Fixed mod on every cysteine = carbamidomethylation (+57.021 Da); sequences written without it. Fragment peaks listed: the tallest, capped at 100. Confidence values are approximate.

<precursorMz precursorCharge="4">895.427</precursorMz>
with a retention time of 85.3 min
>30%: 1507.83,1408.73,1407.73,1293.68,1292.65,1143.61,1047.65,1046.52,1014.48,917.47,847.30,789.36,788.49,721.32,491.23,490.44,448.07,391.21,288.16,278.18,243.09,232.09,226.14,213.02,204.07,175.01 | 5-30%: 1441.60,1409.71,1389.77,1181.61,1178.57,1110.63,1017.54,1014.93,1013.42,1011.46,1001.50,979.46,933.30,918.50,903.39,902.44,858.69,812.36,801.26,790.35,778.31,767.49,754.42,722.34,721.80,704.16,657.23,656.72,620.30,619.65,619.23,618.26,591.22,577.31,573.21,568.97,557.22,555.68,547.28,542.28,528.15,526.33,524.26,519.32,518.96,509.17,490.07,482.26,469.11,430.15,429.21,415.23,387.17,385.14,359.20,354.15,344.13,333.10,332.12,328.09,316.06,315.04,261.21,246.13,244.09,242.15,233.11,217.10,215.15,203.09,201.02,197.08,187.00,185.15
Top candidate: GIKPQKDPDMAMEICATDAVDDMEEGLKVLMK, probability 0.99
Formula: C150H252N38O52S5
Share of listed intensity explained: 27%
Backbone bonds with an ion: 15 of 31
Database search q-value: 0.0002
Source protein: Pre-rRNA-processing protein TSR1 homolog (TSR1, Q2NL82)
Location: 315-346
Taxon: Homo sapiens
Neutral mass: 3577.679 Da
Order taken from the database: G1-Q5, K6-D7, P8-D9, M12-E13, I14-D18, A19-V20, D22-M23, G26-L27, K28-V29, M31-K32
Assignments: y2 at 278.18, y3 at 391.21, y4 or b9²⁺ at 490.44, b5 at 524.26, y5 at 618.26, b13²⁺ at 721.32, b7 at 767.49, y7 at 788.49, y8 at 917.47, y8 iso1 at 918.50, b9 at 979.46, b18²⁺ at 1001.50, y9 at 1046.52, y9 iso1 at 1047.65, b10 at 1110.63, b11 at 1181.61, y11 at 1292.65, y11 iso1 at 1293.68, y12 at 1407.73, y12 iso1 at 1408.73, b13 at 1441.60

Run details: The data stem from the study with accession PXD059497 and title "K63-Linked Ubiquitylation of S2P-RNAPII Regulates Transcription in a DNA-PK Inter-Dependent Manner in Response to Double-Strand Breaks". Organism: Homo sapiens. The peptides come from proteins digested with trypsin. Which instrument and fragmentation? Orbitrap Fusion Lumos and HCD. The fragment scans are low resolution (about ±0.5 m/z).